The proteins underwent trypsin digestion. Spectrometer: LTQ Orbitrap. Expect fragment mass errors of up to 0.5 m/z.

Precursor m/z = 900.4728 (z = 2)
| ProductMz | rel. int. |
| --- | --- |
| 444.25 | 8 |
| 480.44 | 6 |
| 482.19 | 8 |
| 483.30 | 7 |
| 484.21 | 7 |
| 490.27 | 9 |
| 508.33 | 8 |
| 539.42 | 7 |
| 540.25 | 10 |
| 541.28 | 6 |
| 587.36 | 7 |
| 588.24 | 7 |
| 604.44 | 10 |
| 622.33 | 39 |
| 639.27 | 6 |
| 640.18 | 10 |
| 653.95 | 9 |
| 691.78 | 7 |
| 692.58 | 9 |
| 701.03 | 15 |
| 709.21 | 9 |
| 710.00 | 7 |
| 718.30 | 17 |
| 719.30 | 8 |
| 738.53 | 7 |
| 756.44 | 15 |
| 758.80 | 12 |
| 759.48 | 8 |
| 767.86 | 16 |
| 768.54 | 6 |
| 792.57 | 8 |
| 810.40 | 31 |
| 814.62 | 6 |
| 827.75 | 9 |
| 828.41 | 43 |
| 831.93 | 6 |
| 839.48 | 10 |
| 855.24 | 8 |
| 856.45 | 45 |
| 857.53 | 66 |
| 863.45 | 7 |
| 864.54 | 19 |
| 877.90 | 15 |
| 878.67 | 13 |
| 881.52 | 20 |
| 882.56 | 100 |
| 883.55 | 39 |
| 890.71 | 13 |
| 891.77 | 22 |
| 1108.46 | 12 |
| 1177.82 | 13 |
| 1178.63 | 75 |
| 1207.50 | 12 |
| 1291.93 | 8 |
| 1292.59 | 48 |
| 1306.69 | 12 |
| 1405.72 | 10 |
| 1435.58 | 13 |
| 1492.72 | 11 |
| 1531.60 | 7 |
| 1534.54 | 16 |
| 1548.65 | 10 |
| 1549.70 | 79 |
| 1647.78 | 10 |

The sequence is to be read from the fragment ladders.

The precursor sits at m/z 900.4728 with charge 2+, so the neutral mass is 1798.931 Da.

Reading from the C-terminal end, the y series starts at water plus a proton (19.018):
y 692.58: +673.56 = a stretch of undetermined residues
y 1178.63: +486.05 = a stretch of undetermined residues
y 1292.59: +113.96 = N
y 1405.72: +113.13 = L/I
y 1492.72: +87.00 = S
y 1549.70: +56.98 = G
The gap from the last y ion to the whole peptide (MH+) is 250.24, which corresponds to a gap that could be H + L/I, or S + Y

With a proton (1.007) as the starting point, the b ladder from the N-terminus reads:
b 508.33: +507.32 = a stretch of undetermined residues
b 622.33: +114.00 = N
b 719.30: +96.97 = P
b 1108.46: +389.16 = a stretch of undetermined residues
b 1207.50: +99.04 = V
b 1306.69: +99.19 = V
b 1435.58: +128.89 = E
b 1534.54: +98.96 = V
b 1647.78: +113.24 = L/I
Subtracting water and the last b ion from MH+: 134.15 = a stretch of undetermined residues

That gives {250.24}GSLNP{389.16}VVEVL{134.15}; these steps do not settle the rest. Any L could be I.

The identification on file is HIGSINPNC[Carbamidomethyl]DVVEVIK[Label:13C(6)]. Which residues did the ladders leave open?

- HI: calculated 250.143, observed 250.24
- NC[Carbamidomethyl]D: calculated 389.101, observed 389.16
- K[Label:13C(6)]: calculated 134.115, observed 134.15
Total: 1798.934 Da calculated, 1798.931 Da from the precursor.

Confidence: secure, 99%
Fragment annotation: 484.21 y8++, 490.27 b5-H2O, 508.33 b5, 604.44 b11++ or b6-H2O, 622.33 b6, 653.95 b12++, 692.58 y6, 718.30 b13++, 719.30 b7, 767.86 b14++, 831.93 y15++, 891.77 precursor-H2O++, 1108.46 b10, 1178.63 y10, 1207.50 b11, 1292.59 y11, 1306.69 b12, 1405.72 y12, 1435.58 b13, 1492.72 y13, 1531.60 y14-H2O, 1534.54 b14, 1549.70 y14, 1647.78 b15